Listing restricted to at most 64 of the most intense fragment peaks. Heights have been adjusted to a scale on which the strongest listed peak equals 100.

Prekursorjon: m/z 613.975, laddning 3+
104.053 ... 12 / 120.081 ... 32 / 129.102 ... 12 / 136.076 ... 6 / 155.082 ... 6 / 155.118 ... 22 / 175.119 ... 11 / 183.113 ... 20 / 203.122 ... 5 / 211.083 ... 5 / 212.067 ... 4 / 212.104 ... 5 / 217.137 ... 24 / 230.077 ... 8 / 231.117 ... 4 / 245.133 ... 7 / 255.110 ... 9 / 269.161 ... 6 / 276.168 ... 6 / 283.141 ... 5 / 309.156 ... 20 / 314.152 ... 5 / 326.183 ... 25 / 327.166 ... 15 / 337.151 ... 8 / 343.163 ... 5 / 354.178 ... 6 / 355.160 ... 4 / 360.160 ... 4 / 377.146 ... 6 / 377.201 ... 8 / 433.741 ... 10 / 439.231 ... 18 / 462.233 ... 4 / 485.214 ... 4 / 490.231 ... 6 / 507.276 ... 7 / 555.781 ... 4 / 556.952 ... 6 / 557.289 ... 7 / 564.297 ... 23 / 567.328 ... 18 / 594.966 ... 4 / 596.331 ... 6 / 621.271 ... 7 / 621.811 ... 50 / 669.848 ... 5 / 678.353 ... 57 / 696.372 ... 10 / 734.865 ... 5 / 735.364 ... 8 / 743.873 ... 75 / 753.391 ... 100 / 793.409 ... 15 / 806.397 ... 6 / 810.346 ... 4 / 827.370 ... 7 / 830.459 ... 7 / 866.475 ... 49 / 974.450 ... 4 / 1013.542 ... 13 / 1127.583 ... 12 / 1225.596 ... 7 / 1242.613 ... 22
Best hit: GNT(-h2o)VMIDNFLGEKYTR, probability 85%
Modifications: dehydration on T3
Formula: C81H126N22O25S
Bonds covered: 15 of 15
Protein match: Large ribosomal subunit protein uL6 (rpl6, Q6LXD7)
Observed mass: 1838.903 Da
Order not fixed by the main ion series: none
Annotated peaks: 175.119 [y1]; 276.168 [y2]; 439.231 [y3]; 567.328 [y4]; 696.372 [y5]; 753.391 [y6]; 377.201 [y6^2]; 866.475 [y7]; 433.741 [y7^2]; 1013.542 [y8]; 507.276 [y8^2]; 1127.583 [y9]; 564.297 [y9^2]; 1242.613 [y10]; 621.811 [y10^2]; 678.353 [y11^2]; 743.873 [y12^2]; 793.409 [y13^2]; 556.952 [y14^3]; 594.966 [y15^3]; 255.110 [b3]; 354.178 [b4]; 485.214 [b5]; 827.370 [b8]; 974.450 [b9]; 555.781 [y9-NH3^2]; 1225.596 [y10-NH3]; 734.865 [y12-H2O^2]; 337.151 [b4-NH3]; 810.346 [b8-NH3]; 326.183 [a4]; 155.118 [int T(-h2o)V-CO]; 183.113 [int T(-h2o)V]; 203.122 [int VM-CO]; 217.137 [int MI-CO]; 230.077 [int DN]; 231.117 [int VM]; 245.133 [int MI]; 314.152 [int T(-h2o)VM]; 343.163 [int IDN]; 360.160 [int MID]; 377.146 [int DNF]; 490.231 [int IDNF]; 104.053 [imm(M)]; 120.081 [imm(F)]; 136.076 [imm(Y)]; 557.289 [y14^3 13C]

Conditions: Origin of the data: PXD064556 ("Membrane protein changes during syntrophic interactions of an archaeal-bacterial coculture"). The study covers Nitratidesulfovibrio vulgaris str. Hildenborough and Methanococcus maripaludis S2. Conditions of this sample: treatment: monoculture; material: whole cells; medium: CCMA medium, anaerobic, 37 °C; time: stationary phase. The proteins underwent trypsin digestion. These are HCD spectra acquired on Orbitrap Exploris 480.